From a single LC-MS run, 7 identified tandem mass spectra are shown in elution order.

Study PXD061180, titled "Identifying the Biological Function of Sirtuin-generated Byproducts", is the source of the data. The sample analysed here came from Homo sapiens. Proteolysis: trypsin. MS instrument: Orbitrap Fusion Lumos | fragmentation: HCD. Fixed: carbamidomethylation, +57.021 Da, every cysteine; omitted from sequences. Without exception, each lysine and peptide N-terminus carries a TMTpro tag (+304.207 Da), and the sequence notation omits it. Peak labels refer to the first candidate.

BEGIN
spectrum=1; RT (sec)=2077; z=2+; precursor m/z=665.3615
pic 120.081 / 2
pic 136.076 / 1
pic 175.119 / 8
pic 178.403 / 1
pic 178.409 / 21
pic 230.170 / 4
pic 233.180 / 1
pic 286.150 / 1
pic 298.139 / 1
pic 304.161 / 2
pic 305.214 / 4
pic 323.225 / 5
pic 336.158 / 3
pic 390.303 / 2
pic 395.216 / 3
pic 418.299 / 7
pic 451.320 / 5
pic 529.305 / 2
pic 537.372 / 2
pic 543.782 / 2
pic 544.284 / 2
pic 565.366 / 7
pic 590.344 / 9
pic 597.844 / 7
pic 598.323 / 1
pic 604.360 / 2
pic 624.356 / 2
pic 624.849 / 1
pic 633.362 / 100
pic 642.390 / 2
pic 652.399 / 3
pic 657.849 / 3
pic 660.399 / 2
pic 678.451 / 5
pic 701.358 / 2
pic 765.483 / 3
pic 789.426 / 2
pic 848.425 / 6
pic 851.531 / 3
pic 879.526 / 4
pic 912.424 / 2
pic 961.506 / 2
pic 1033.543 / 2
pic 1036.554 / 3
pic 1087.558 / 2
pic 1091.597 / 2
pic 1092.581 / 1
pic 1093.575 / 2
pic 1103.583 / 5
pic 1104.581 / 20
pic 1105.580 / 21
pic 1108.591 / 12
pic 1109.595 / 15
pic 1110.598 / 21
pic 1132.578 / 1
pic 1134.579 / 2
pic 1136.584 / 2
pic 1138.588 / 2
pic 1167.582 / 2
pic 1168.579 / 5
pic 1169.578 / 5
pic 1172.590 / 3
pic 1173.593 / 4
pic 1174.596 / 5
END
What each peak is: 120.081 [F immonium]; 175.119 [y1]; 286.150 [y2-H2O]; 304.161 [y2]; 305.214 [intact tag]; 390.303 [a1]; 418.299 [b1]; 537.372 [a2]; 565.366 [b2]; 633.362 [precursor-CH4SO^2+]; 678.451 [b3]; 701.358 [y6-CH4SO]; 765.483 [b4]; 848.425 [y7-CH4SO]; 851.531 [a5]; 879.526 [b5]; 912.424 [y7]
First choice: LFLSNM[+15.9949]ER - 0.90

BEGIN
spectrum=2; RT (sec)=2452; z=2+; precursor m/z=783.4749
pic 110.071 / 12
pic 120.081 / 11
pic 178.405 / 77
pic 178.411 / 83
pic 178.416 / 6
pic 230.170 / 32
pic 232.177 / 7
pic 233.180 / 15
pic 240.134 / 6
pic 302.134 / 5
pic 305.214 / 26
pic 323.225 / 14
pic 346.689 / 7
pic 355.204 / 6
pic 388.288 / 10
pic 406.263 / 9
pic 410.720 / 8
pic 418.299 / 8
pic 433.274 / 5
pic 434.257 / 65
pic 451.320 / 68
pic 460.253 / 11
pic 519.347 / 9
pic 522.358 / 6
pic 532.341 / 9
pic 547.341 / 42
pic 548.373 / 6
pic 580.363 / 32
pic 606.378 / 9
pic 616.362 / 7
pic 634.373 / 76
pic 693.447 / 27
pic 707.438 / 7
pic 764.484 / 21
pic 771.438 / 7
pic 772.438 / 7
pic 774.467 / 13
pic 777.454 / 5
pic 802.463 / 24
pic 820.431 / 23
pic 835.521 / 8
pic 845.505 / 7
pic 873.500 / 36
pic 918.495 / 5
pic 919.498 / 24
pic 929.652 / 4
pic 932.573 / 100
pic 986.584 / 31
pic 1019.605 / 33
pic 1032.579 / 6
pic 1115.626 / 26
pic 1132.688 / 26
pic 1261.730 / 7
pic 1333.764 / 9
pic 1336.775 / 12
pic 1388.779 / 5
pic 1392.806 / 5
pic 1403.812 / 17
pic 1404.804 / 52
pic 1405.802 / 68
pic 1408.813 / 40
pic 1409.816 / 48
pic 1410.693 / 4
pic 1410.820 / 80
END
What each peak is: 240.134 [internal PAA]; 305.214 [intact tag]; 406.263 [a1]; 434.257 [b1]; 451.320 [y1]; 519.347 [a2]; 547.341 [b2]; 580.363 [y2]; 606.378 [a3]; 616.362 [b3-H2O]; 634.373 [b3]; 693.447 [y3]; 764.484 [y4]; 774.467 [precursor-H2O^2+]; 802.463 [b5]; 835.521 [y5]; 845.505 [a6]; 873.500 [b6]; 932.573 [y6]; 986.584 [b7]; 1019.605 [y7]; 1115.626 [b8]; 1132.688 [y8]
First choice: ELSPAALEK - 0.99

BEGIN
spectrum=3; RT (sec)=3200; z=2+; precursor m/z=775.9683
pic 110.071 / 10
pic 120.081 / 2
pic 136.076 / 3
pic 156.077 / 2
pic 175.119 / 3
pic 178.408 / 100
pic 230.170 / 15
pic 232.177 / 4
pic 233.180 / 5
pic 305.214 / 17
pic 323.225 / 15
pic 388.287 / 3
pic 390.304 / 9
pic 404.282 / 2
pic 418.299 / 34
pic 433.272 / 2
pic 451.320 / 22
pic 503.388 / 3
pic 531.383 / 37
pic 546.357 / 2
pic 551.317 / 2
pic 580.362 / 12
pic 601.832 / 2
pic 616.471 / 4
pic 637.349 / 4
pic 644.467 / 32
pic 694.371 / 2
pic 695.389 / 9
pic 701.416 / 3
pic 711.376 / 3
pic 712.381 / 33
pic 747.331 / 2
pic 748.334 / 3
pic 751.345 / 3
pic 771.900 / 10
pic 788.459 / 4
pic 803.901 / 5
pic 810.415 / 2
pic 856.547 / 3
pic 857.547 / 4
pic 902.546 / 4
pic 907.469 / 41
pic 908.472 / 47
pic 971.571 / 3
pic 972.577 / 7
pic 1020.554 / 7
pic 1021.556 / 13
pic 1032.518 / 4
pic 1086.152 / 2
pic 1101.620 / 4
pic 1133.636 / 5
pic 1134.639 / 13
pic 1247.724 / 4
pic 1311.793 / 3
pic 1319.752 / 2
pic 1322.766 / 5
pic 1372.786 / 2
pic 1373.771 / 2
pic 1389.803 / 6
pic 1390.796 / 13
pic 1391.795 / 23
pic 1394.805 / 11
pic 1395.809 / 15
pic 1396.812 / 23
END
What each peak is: 305.214 [intact tag]; 390.304 [a1]; 418.299 [b1]; 451.320 [y1]; 503.388 [a2]; 531.383 [b2]; 580.362 [y2]; 616.471 [a3]; 644.467 [b3]; 695.389 [y3]; 810.415 [y4]; 856.547 [b5]; 907.469 [y5]; 908.472 [y5 isotope]; 971.571 [b6]; 1020.554 [y6]; 1133.636 [y7]
First choice: LLLPDDEK - 0.99

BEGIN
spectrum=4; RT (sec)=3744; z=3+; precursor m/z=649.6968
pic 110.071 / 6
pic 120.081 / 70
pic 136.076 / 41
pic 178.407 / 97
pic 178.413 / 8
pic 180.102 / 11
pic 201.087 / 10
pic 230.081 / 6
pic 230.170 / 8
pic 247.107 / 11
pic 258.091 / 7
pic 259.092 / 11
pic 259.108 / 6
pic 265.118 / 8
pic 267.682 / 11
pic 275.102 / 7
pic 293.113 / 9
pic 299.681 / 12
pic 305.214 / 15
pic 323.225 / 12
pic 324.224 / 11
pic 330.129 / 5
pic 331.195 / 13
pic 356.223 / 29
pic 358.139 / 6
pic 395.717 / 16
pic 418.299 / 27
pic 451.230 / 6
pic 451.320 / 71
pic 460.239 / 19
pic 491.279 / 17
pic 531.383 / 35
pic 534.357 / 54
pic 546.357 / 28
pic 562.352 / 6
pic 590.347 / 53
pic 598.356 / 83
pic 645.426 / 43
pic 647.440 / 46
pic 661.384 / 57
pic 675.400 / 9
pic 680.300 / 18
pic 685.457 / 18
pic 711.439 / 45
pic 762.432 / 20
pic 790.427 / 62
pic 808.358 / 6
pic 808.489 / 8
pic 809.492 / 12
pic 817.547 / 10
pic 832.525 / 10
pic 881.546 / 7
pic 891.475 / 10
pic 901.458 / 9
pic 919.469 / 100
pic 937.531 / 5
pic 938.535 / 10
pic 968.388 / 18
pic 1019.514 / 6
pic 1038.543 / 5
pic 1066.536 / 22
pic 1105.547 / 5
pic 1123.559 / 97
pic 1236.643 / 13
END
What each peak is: 120.081 [F immonium]; 201.087 [internal AE]; 259.092 [internal EE]; 267.682 [y2-CH4SO^2+]; 299.681 [y2^2+]; 305.214 [intact tag]; 324.224 [y3-CH4SO^2+]; 330.129 [internal AEE]; 356.223 [y3^2+]; 451.320 [y1]; 491.279 [b2]; 534.357 [y2-CH4SO]; 562.352 [a3]; 590.347 [b3]; 598.356 [y2]; 647.440 [y3-CH4SO]; 661.384 [b4]; 711.439 [y3]; 762.432 [a5]; 790.427 [b5]; 817.547 [y5-CH4SO]; 881.546 [y5]; 891.475 [a6]; 901.458 [b6-H2O]; 919.469 [b6]; 1038.543 [a7]; 1066.536 [b7]; 1105.547 [b8-H2O]; 1123.559 [b8]; 1236.643 [b9]
First choice: GEVAEEFGIIM[+15.9949]K - 0.99

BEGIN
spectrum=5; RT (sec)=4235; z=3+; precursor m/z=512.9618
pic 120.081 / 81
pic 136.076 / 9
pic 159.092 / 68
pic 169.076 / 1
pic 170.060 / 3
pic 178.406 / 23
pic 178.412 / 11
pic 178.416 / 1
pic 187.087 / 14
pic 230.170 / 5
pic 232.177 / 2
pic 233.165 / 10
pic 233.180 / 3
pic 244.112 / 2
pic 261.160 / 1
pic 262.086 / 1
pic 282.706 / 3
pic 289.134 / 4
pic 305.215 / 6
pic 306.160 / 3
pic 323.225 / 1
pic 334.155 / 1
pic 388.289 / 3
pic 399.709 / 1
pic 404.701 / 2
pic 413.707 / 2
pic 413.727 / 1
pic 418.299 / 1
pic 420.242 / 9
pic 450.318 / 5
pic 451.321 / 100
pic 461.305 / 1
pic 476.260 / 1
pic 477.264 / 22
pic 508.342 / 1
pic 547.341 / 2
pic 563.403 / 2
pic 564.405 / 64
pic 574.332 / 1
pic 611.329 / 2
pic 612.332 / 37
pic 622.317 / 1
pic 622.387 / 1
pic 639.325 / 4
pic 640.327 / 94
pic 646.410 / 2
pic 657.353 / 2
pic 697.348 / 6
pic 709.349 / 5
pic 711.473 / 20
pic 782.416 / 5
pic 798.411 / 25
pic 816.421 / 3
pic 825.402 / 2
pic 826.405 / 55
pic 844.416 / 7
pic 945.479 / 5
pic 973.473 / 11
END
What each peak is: 120.081 [F immonium]; 136.076 [Y immonium]; 159.092 [W immonium]; 233.165 [internal FL-CO]; 261.160 [internal FL]; 282.706 [y2^2+]; 305.215 [intact tag]; 306.160 [internal WF-CO]; 334.155 [internal WF]; 420.242 [b1]; 451.321 [y1]; 477.264 [b2]; 564.405 [y2]; 612.332 [a3]; 622.317 [b3-H2O]; 640.327 [b3]; 711.473 [y3]; 798.411 [a4]; 826.405 [b4]; 945.479 [a5]; 973.473 [b5]
First choice: DGYWFLK - 0.95

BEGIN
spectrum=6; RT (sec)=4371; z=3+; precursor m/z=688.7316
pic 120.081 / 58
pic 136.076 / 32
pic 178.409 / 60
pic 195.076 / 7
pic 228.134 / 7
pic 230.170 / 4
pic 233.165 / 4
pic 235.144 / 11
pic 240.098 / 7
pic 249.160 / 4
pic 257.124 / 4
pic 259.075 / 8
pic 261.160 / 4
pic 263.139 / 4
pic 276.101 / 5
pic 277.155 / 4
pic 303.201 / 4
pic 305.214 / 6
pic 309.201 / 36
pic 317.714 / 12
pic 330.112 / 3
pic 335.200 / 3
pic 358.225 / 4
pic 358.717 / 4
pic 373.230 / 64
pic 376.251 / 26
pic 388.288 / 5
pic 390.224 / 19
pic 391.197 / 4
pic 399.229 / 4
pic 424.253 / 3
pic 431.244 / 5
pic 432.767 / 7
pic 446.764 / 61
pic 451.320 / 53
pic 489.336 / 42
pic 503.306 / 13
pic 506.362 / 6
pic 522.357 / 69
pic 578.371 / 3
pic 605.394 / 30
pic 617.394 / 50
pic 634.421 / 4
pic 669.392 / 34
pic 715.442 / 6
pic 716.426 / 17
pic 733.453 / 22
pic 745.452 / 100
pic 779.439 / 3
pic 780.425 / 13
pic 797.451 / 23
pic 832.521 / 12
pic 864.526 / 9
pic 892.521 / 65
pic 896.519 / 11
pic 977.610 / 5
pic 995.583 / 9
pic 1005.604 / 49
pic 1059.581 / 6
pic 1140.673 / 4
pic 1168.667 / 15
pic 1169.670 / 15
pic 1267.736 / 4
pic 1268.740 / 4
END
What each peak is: 120.081 [F immonium]; 136.076 [Y immonium]; 228.134 [internal VQ]; 233.165 [internal FL-CO]; 235.144 [internal YV-CO]; 249.160 [internal LY-CO]; 257.124 [internal QQ]; 261.160 [internal FL]; 263.139 [internal YV]; 276.101 [internal QM[+15.9949]]; 277.155 [internal LY]; 303.201 [y3-CH4SO^2+]; 305.214 [intact tag]; 335.200 [y3^2+]; 376.251 [b1]; 391.197 [internal YVQ]; 399.229 [y4^2+]; 451.320 [y1]; 489.336 [b2]; 522.357 [y2]; 605.394 [y3-CH4SO]; 617.394 [b3]; 669.392 [y3]; 733.453 [y4-CH4SO]; 745.452 [b4]; 779.439 [y4-H2O]; 780.425 [y4-NH3]; 797.451 [y4]; 832.521 [y5-CH4SO]; 864.526 [a5]; 892.521 [b5]; 896.519 [y5]; 977.610 [a6]; 995.583 [y6-CH4SO]; 1005.604 [b6]; 1059.581 [y6]; 1140.673 [a7]; 1168.667 [b7]; 1169.670 [b7 isotope]; 1267.736 [b8]; 1268.740 [b8 isotope]
First choice: ALQQFLYVQM[+15.9949]AK - 0.99

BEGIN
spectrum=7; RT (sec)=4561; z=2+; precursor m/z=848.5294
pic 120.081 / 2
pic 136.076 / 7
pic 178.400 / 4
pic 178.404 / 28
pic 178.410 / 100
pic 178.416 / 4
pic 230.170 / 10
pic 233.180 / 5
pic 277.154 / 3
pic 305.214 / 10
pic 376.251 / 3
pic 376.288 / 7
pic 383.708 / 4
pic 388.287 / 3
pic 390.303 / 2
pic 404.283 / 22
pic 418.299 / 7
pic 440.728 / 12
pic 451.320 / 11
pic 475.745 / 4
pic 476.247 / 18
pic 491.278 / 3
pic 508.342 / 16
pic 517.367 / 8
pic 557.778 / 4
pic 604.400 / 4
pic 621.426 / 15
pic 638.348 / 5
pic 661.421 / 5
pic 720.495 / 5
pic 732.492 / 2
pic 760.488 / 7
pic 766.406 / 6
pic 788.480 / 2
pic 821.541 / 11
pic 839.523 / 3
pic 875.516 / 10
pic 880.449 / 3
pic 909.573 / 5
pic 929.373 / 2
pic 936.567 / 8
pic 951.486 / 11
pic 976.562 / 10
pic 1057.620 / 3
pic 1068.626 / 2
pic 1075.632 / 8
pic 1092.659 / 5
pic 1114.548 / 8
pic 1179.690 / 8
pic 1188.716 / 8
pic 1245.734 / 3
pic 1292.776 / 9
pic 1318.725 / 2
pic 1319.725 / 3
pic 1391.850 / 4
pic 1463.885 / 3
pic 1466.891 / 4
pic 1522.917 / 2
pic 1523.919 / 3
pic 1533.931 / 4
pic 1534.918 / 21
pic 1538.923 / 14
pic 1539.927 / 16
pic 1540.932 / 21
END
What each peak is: 305.214 [intact tag]; 376.288 [a1]; 404.283 [b1]; 451.320 [y1]; 508.342 [y2]; 517.367 [b2]; 604.400 [b3]; 621.426 [y3]; 661.421 [b4]; 720.495 [y4]; 732.492 [a5]; 760.488 [b5]; 821.541 [y5]; 839.523 [precursor-H2O^2+]; 875.516 [b6]; 936.567 [y6]; 976.562 [b7]; 1057.620 [b8-H2O]; 1075.632 [b8]; 1092.659 [y8]; 1179.690 [y9]; 1188.716 [b9]; 1245.734 [b10]; 1292.776 [y10]
First choice: VLSGVDTVLGK - 0.99